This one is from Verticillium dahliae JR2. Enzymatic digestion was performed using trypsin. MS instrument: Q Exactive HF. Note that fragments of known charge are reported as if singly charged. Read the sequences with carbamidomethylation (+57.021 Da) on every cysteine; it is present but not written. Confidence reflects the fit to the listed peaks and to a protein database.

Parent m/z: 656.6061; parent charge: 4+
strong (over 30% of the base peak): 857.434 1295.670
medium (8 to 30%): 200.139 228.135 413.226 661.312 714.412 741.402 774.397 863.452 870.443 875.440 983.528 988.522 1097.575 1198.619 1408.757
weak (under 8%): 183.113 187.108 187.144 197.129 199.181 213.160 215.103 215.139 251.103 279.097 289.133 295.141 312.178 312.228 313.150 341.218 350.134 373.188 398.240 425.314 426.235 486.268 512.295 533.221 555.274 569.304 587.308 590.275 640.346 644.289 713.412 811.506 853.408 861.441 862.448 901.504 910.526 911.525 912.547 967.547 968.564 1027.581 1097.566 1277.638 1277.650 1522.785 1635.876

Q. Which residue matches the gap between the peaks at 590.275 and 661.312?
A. The two peaks differ by 71.037; this matches alanine (A), residue mass 71.037.

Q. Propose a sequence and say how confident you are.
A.
* KCPFGAITIINLPTNLETQVTHR, 99%

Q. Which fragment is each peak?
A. 312.178 = y(2) +HR; 413.226 = y(3) +T; 512.295 = y(4) +V; 640.346 = y(5) +Q; 741.402 = y(6) +T; 870.443 = y(7) +E; 983.528 = y(8) +L; 1097.566 = y(9) +N; 1198.619 = y(10) +T; 1295.670 = y(11) +P; 1408.757 = y(12) +L; 1522.785 = y(13) +N; 1635.876 = y(14) +I; 289.133 = b(2) +KC; 590.275 = b(5) +PFG; 661.312 = b(6) +A; 774.397 = b(7) +I; 875.440 = b(8) +T; 988.522 = b(9) +I; 853.408 = y(7)-NH3; 1277.650 = y(11)-H2O; 644.289 = b(6)-NH3; 857.434 = b(8)-H2O; 1097.575 = b(20)-NH3^2+; 187.144 = int IT-CO; 197.129 = int IT-H2O; 200.139 = int IN-CO; 215.139 = int IT; 228.135 = int IN; 295.141 = int PTN-H2O; 313.150 = int PTN; 341.218 = int IIN; 373.188 = int PFGA; 426.235 = int NLPT; 486.268 = int PFGAI; 555.274 = int PTNLE

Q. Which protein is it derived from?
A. Translation initiation factor RLI1 (BJF96_g2267, A0A2J8FH01), residues 64 to 86.

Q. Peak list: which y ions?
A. y2, y3, y4, y5, y6, y7, y8, y9, y10, y11, y12, y13 and y14.